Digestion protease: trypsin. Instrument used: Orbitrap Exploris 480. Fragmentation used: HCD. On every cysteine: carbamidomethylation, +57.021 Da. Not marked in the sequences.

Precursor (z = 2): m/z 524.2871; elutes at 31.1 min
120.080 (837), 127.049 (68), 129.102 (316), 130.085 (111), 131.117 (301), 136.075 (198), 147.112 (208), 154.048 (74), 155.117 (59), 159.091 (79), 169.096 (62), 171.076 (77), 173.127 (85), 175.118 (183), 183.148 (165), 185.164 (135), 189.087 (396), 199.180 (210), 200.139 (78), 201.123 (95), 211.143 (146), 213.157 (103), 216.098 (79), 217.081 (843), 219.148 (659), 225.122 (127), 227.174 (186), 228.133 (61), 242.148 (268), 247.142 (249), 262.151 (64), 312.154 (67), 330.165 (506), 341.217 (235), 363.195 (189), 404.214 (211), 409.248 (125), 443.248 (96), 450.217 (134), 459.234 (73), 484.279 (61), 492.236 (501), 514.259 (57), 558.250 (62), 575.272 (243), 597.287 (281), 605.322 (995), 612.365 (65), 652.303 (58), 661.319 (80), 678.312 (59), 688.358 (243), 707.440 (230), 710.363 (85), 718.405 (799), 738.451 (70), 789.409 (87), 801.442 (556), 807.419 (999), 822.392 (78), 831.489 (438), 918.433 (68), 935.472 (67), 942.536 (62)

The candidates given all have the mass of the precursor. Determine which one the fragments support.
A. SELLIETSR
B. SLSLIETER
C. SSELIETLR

Answer: A
Matching b and y ions: 10 for A, 2 for B and 1 for C.

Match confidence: 99%
Peak annotations:
175.118 y1
262.151 y2
363.195 y3
492.236 y4
605.322 y5
718.405 y6
831.489 y7
217.081 b2
330.165 b3
443.248 b4
312.154 b3-H2O
189.087 a2